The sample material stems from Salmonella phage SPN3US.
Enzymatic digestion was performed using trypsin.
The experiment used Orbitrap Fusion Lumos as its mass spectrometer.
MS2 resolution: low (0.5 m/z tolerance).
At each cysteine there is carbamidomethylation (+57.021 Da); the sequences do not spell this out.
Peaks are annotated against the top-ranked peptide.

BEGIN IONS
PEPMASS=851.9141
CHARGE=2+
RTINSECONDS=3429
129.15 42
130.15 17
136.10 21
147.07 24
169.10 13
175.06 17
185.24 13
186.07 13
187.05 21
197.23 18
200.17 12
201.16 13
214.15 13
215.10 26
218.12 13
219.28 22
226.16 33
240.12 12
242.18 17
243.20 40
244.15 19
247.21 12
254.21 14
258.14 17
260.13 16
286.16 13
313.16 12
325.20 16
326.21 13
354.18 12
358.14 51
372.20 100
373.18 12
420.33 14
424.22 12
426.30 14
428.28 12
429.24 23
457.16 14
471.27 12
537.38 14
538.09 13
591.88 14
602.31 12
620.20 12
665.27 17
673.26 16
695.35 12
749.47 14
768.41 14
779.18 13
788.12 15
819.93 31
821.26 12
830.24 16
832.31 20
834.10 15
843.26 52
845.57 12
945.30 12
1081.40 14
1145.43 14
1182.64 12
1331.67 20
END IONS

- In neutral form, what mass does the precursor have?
  Mass (neutral) 1701.814 Da, computed as (m/z − 1.00728) × 2.

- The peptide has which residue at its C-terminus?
  Lysine (K).

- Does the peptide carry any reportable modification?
  Yes. Modification entry: oxidation on M11.

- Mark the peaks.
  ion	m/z
y1	147.07
y2	260.13
y3	420.33
y5	695.35
y6	832.31
y7	945.30
y9	1145.43
y11^2	673.26
b2	243.20
b3	358.14
b4	457.16
y1-H2O	129.15
y2-H2O	242.18
a2	215.10
a4	429.24
prec-H2O^2	843.26

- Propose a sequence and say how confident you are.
  - LEDVTAELHQM[Oxidation]CLK	99%

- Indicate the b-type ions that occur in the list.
  b2, b3 and b4.